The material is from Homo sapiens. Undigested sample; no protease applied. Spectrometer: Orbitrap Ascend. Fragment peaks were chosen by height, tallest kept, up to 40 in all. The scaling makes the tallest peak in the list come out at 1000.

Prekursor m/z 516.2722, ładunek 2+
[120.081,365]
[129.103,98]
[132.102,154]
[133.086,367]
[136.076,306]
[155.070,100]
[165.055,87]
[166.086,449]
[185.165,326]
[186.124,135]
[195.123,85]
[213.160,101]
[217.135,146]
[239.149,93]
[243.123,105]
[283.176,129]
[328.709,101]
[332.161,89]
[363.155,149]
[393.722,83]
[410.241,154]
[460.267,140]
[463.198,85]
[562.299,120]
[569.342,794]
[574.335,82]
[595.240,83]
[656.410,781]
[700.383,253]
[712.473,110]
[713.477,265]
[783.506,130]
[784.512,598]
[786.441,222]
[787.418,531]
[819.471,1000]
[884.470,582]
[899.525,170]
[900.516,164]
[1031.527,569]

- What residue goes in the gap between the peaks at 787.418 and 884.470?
  The gap equals 97.052 and corresponds to proline (P), which has a residue mass of 97.053.

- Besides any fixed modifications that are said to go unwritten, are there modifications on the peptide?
  Negative.

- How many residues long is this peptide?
  The peptide has 9 residues.

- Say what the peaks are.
  120.081 imm(F), 132.102 y1+, 217.135 a2+, 332.161 b3+, 463.198 b4+, 569.342 y5+, 700.383 y6+, 787.418 y7+, 884.470 y8+

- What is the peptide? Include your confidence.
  {"FPSMPSPRL": "secure, 99%"}

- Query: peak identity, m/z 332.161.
  Ion: b3+. m/z: 332.161. Corresponds to the first 3 residues (FPS), charge 1+.

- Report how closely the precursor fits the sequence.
  Taking 516.2708 as the calculated m/z, the error equals +2.8 ppm.

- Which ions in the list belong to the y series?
  y1, y5, y6, y7 and y8.